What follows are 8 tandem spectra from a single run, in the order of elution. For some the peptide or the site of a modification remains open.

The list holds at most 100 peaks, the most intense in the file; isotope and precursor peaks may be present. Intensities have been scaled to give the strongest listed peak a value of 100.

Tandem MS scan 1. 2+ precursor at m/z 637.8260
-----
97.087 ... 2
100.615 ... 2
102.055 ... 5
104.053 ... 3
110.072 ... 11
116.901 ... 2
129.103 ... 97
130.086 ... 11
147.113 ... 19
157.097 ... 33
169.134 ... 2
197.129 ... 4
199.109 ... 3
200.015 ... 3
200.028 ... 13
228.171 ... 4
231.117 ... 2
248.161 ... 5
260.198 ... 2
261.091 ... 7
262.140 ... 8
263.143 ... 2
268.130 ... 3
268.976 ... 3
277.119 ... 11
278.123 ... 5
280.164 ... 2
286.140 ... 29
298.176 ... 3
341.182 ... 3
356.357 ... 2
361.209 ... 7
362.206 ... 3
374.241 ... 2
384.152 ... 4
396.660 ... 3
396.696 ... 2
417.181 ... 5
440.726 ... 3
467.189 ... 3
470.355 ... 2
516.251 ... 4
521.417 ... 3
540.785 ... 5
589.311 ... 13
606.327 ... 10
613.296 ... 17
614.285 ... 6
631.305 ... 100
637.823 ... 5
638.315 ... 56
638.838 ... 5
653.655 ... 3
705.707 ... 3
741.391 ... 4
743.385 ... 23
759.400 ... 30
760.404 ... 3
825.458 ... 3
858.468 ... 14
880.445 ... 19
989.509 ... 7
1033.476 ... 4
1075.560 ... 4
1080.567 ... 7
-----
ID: GVEMVKPGDNTK [99%]
Mods: none; Chemical formula: C53H91N15O19S; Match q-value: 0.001; Protein match: Elongation factor Tu (tufA, A0A0B7GXP9); Location: 348-359; Neutral mass: 1273.637 Da
Peak labels: 102.06 imm(E), 104.05 imm(M), 129.10 a2, 130.09 y1-NH3, 147.11 y1, 157.10 b2, 228.17 int(VK), 231.12 int(MV), 248.16 y2, 261.09 int(EM), 268.13 b3-H2O, 286.14 b3, 362.21 y3, 384.15 int(PGDN), 417.18 b4, 516.25 b5, 613.30 y6-H2O, 614.29 y6-NH3, 631.31 y6, 637.82 prec^2, 741.39 b7, 759.40 y7, 760.40 y7 M+1, 858.47 y8, 989.51 y9

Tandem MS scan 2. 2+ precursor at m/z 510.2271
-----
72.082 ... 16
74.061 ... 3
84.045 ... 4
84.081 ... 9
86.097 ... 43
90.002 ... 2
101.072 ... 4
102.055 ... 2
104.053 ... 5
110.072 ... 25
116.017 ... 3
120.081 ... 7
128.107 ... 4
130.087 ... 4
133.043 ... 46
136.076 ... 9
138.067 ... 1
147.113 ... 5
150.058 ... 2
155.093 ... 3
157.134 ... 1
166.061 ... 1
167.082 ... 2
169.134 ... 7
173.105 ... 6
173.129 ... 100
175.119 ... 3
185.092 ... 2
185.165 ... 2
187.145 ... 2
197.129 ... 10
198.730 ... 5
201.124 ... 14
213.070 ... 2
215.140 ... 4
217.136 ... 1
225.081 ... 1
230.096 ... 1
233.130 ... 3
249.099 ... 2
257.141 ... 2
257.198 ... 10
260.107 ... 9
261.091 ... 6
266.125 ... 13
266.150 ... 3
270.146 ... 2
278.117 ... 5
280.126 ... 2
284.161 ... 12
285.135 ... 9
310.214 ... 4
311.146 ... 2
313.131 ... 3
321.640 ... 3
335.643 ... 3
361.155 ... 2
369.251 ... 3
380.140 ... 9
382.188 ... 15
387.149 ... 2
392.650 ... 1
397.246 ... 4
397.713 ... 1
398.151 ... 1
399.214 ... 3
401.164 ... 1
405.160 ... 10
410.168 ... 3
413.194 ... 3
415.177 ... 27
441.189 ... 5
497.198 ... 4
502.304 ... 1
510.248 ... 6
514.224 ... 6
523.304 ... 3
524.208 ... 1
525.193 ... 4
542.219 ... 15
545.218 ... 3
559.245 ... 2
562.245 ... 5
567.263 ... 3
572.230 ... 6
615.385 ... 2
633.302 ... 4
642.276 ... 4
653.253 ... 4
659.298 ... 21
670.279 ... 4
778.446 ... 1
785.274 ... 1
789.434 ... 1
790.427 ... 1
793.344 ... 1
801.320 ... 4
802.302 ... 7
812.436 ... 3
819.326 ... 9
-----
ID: SIC(cam)PFHQM [99%]
Mods: carbamidomethylation on C3; Chemical formula: C44H66N12O12S2; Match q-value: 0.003; Neutral mass: 1018.440 Da
Peak labels: 84.05 imm(Q-NH3), 86.10 imm(L/I), 101.07 imm(Q), 104.05 imm(M), 110.07 imm(H), 120.08 imm(F), 133.04 imm(C(cam)), 150.06 y1, 173.13 a2, 201.12 b2, 257.14 int(FH-CO), 260.11 y2-H2O, 261.09 y2-NH3, 266.13 int(HQ), 278.12 y2, 285.14 int(FH), 321.64 y5-NH3^2, 361.16 b3, 382.19 int(PFH), 398.15 y3-NH3, 405.16 int(C(cam)PF), 410.17 y6^2, 413.19 int(FHQ), 415.18 y3, 510.25 int(PFHQ), 542.22 int(C(cam)PFH), 545.22 y4-NH3, 562.25 y4, 642.28 y5-NH3, 659.30 y5, 802.30 y6-NH3, 819.33 y6

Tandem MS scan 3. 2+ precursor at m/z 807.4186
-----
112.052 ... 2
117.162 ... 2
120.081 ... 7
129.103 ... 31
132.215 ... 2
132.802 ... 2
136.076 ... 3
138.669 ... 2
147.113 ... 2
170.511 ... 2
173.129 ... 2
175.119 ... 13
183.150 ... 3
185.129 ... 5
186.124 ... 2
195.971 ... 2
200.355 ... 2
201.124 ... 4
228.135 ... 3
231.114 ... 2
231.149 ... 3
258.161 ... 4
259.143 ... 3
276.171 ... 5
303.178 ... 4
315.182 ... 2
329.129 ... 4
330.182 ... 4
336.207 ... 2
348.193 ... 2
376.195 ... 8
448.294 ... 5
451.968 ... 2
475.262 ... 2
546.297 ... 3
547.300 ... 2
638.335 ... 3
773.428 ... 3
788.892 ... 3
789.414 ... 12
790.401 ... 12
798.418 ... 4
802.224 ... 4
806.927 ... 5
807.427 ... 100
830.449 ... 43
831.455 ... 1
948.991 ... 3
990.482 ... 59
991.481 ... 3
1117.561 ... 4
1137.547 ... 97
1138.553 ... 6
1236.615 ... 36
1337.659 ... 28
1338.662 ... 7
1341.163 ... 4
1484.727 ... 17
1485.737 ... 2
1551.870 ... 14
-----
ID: KFTVFC(cam)GGGLAVGGSR isolated at M+1 [99%]
Mods: carbamidomethylation on C6; Chemical formula: C71H113N21O20S; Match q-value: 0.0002; Neutral mass: 1612.823 Da (M+1 peak)
Peak labels: 120.08 imm(F), 173.13 int(TV-CO), 175.12 y1, 185.13 int(LA), 201.12 int(TV), 228.14 int(GGL), 258.16 b2-H2O, 259.14 b2-NH3, 276.17 b2, 330.18 int(FTV-H2O), 348.19 int(FTV), 376.20 y4, 475.26 y5, 546.30 y6, 547.30 y6 M+1, 773.43 y9, 830.45 y10, 831.46 y10 M+1, 990.48 y11, 991.48 y11 M+1, 1137.55 y12, 1138.55 y12 M+1, 1236.62 y13, 1337.66 y14, 1338.66 y14 M+1, 1484.73 y15, 1485.74 y15 M+1

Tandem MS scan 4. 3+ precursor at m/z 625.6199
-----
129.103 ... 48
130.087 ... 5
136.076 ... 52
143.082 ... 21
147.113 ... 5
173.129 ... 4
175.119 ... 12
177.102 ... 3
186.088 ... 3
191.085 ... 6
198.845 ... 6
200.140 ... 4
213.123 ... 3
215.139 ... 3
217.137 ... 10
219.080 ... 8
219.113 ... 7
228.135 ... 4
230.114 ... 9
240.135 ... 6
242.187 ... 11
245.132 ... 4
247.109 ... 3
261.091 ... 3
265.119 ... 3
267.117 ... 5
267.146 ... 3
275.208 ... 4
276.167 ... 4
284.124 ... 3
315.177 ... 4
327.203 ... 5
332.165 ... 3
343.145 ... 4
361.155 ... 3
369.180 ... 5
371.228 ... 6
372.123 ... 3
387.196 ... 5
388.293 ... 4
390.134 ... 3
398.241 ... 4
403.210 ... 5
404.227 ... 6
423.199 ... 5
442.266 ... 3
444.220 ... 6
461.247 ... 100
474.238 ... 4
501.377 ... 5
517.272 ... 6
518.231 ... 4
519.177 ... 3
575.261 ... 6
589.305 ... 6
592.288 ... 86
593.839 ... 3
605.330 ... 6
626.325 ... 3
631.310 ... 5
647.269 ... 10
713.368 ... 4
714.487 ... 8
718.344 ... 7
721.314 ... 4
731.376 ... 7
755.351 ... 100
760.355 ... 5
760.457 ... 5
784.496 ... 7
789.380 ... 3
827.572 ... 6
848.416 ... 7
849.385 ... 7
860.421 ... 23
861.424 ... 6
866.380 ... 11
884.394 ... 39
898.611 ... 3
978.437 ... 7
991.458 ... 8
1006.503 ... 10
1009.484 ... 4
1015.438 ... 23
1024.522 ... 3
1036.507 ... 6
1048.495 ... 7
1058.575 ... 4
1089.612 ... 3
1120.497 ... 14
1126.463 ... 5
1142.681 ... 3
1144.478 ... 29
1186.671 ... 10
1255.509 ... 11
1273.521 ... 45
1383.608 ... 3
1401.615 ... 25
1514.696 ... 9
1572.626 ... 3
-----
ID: AASMLKEEMEYMGQTR [75%]; else another sequence or form [25%]
Neutral mass: 1873.838 Da
Peak labels: 136.08 imm(Y), 143.08 b2, 175.12 y1, 186.09 int(GQ), 191.09 int(SM-CO), 217.14 int(ML-CO), 219.08 int(SM), 230.11 b3, 242.19 int(LK), 245.13 int(ML), 261.09 int(EM), 276.17 y2, 332.17 int(SML), 343.15 b4-H2O, 361.16 b4, 371.23 int(LKE), 372.12 int(EEM-H2O), 387.20 y3-NH3, 390.13 int(EEM), 404.23 y3, 444.22 y4-NH3, 461.25 y4, 474.24 b5, 518.23 int(KEEM), 519.18 int(EEME), 575.26 y5-NH3, 592.29 y5, 713.37 b7-H2O, 731.38 b7, 755.35 y6, 860.42 b8, 861.42 b8 M+1, 866.38 y7-H2O, 884.39 y7, 991.46 b9, 1015.44 y8, 1120.50 b10, 1126.46 y9-H2O, 1144.48 y9, 1255.51 y10-H2O, 1273.52 y10, 1383.61 y11-H2O, 1401.62 y11, 1514.70 y12

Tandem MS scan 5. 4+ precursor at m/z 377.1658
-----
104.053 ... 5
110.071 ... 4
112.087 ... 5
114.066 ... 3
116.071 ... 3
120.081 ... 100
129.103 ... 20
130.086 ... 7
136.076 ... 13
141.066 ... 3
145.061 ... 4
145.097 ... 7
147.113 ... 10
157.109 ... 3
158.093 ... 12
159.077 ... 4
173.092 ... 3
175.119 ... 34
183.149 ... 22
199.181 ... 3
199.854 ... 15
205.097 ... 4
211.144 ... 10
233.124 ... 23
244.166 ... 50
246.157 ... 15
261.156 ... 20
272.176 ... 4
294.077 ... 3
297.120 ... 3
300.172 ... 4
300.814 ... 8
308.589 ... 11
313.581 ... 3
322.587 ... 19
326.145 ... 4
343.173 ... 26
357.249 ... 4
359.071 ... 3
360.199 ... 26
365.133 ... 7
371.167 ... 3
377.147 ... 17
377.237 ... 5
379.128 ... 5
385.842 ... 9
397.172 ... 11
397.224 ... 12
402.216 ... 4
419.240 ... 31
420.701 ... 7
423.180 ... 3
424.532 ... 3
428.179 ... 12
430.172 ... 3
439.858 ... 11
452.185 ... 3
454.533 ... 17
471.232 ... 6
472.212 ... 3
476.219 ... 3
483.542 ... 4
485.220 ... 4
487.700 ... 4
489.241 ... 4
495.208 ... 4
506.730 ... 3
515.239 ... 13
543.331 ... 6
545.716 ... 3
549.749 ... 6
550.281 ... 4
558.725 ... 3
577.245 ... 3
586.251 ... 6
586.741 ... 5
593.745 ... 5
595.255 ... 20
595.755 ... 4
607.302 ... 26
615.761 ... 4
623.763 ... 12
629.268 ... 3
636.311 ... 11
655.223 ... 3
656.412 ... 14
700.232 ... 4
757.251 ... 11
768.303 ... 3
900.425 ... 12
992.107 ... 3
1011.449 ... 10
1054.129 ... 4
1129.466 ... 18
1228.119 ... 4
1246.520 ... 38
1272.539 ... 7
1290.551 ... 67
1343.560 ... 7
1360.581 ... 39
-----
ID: GSATC(cam)ELIFENAR, carrying a calcium ion in place of two protons (+37.947 Da) at an undetermined site [90%]
Protein match: Cyclohex-1-ene-1-carbonyl-CoA dehydrogenase (bcd, A0A0B7GY05); Location: 208-220; Neutral mass: 1504.634 Da
Peak labels: 112.09 imm(R-NH3), 120.08 imm(F), 145.06 b2, 157.11 y1-H2O, 158.09 y1-NH3, 175.12 y1, 246.16 y2, 343.17 y3-NH3, 360.20 y3, 471.23 y4-H2O, 472.21 y4-NH3, 489.24 y4, 506.73 y8-NH3^2, 515.24 y8^2, 586.25 y9-H2O^2, 586.74 y9-NH3^2, 595.26 y9^2, 595.76 y9^2 M+1, 636.31 y5, 757.25 b7, 1272.54 y10-H2O, 1290.55 y10

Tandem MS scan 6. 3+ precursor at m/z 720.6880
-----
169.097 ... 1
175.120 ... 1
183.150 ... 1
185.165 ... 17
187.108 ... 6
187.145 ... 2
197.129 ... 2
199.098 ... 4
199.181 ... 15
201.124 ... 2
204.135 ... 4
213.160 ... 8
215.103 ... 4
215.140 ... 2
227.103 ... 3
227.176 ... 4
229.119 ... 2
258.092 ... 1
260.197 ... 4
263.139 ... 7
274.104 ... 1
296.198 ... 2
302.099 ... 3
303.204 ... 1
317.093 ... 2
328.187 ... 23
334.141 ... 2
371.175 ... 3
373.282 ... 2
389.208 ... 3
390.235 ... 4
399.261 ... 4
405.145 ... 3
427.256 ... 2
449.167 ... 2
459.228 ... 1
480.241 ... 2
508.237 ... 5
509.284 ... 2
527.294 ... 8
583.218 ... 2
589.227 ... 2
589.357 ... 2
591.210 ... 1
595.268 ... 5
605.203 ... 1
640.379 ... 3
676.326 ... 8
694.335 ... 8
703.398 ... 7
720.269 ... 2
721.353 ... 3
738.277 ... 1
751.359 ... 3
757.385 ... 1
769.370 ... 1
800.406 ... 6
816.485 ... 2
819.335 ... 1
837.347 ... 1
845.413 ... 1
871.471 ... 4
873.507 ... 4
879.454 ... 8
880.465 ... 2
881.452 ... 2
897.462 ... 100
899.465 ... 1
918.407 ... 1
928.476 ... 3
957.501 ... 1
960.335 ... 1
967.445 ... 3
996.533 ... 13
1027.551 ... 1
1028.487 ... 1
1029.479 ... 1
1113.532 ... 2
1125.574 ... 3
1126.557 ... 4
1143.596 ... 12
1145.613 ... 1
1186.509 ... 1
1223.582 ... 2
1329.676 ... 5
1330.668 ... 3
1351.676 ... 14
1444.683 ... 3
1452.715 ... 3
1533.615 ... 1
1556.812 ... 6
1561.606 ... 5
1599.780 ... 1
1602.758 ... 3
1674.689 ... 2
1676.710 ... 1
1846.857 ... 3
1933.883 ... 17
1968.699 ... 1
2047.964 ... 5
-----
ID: ILSSC(cam)FTPEETGINSELIK + a sodium ion in place of a proton (+21.982 Da) (site open) [90%]
Protein match: V-type ATP synthase beta chain (atpB, A0A0B7GT84); Location: 407-425; Neutral mass: 2159.042 Da
Peak labels: 187.15 y3^2, 199.18 a2, 227.18 b2, 260.20 y2, 296.20 b3-H2O, 373.28 y3, 589.36 y5, 703.40 y6, 800.41 y14^2, 816.49 y7, 873.51 y8, 967.45 y17^2, 1125.57 y10, 1186.51 b10, 1351.68 y12, 1452.72 y13, 1599.78 y14, 1846.86 y16, 1933.88 y17
Apparently also in the isolation window: VLDVMGTDGEFVPC(cam)LHSVGK, 3+, precursor 720.69. Ions: 204.14 y2, 213.16 b2, 303.20 y3, 328.19 b3, 390.24 y4, 427.26 b4, 527.29 y5, 640.38 y6, 897.46 y8, 996.53 y9, 1143.60 y10, 1444.68 y13, 1602.76 y15

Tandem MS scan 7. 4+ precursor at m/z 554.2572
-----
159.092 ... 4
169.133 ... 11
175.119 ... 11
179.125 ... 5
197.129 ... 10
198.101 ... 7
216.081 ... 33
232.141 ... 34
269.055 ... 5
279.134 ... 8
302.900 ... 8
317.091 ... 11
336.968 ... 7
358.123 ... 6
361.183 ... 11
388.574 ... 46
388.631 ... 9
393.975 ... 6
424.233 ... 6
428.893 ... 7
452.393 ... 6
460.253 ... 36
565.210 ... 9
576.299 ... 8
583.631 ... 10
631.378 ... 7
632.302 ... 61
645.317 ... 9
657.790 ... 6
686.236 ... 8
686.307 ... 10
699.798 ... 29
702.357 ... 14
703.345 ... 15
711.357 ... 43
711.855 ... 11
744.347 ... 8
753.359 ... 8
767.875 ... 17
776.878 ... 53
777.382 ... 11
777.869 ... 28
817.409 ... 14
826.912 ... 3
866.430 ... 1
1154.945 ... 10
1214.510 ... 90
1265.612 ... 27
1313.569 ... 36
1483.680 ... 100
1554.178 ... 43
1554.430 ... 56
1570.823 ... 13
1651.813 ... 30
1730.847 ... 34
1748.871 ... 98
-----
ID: unidentified
Neutral mass: 2213.000 Da

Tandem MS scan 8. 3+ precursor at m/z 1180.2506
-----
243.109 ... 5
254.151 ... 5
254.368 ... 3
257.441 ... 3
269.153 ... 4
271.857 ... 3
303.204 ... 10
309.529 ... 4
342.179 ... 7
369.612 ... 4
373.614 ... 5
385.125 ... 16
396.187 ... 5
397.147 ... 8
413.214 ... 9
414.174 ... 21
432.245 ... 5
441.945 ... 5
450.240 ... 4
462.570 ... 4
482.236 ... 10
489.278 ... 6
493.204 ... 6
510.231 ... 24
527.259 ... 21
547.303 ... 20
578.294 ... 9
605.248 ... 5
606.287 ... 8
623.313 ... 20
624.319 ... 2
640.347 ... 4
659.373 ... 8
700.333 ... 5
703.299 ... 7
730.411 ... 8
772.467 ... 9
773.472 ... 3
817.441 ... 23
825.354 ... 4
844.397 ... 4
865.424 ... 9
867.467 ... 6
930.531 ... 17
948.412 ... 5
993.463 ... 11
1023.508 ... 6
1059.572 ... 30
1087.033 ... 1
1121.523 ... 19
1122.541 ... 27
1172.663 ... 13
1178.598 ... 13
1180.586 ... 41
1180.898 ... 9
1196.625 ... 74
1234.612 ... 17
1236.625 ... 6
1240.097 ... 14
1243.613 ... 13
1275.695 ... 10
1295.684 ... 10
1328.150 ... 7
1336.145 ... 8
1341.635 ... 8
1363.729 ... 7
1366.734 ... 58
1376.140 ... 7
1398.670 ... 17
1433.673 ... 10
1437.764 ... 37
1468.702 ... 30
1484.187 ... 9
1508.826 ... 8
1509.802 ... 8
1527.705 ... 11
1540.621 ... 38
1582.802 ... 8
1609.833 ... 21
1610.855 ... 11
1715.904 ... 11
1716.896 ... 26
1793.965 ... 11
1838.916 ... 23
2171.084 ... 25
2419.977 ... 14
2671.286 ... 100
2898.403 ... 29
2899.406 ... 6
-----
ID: NANNLLNLGEELASNMTETAAAVHQ(deam)ISANIEGVK isolated at M+1 [90%]
Mods: deamidation on Q25; Chemical formula: C148H245N43O55S; Protein match: HAMP domain protein (FUT82_15915, A0A0B7H273); Location: 67-100; Neutral mass: 3537.730 Da (M+1 peak)
Peak labels: 303.20 y3, 342.18 int(NNL), 397.15 b4-NH3, 413.21 int(ANNL), 414.17 b4, 432.25 y4, 510.23 b5-NH3, 527.26 b5, 623.31 b6-NH3, 624.32 b6-NH3 M+1, 640.35 b6, 659.37 y6, 730.41 y7, 817.44 y8, 867.47 b8, 930.53 y9, 1059.57 y10, 1178.60 y23^2, 1196.63 y11, 1234.61 y24-NH3^2, 1240.10 b24^2, 1336.15 y26^2, 1366.73 y13, 1437.76 y14, 1508.83 y15, 1609.83 y16, 2671.29 y26, 2898.40 y28, 2899.41 y28 M+1

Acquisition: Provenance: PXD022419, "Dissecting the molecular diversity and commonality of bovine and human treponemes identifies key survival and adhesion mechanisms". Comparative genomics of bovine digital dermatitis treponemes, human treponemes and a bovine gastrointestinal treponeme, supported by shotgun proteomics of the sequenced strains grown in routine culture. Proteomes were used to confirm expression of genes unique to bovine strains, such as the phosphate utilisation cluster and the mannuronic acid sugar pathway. Recorded for this sample: organism: Treponema phagedenis; material: cell pellet. Proteolysis: trypsin. MS used: Q Exactive.